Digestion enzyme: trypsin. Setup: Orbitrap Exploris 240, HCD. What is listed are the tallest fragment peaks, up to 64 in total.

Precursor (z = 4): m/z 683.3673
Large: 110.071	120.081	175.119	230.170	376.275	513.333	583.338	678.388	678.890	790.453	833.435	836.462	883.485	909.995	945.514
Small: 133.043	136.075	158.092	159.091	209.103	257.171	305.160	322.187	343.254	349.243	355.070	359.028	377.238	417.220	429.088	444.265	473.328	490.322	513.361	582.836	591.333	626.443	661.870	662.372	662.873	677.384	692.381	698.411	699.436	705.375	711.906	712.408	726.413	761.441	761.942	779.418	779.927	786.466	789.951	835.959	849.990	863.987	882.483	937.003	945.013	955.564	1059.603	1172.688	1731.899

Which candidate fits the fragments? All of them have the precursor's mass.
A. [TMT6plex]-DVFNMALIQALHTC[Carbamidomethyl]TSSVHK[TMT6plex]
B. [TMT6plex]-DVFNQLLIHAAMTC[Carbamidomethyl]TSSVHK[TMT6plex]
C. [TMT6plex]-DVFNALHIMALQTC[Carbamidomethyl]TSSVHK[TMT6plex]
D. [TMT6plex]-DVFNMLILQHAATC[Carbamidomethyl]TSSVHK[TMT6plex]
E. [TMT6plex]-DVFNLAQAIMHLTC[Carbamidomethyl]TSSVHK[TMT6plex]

Answer: B

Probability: 0.99
Matched peaks:
110.071 → immonium H
120.081 → immonium F
133.043 → immonium C(cam)
230.170 → whole tag
257.171 → y2++
322.187 → int(IHA)
376.275 → y1
444.265 → b2
513.333 → y2
591.333 → b3
677.384 → a4
699.436 → y4
705.375 → b4
726.413 → b11++
786.466 → y5
833.435 → b5
1059.603 → b7
1172.688 → b8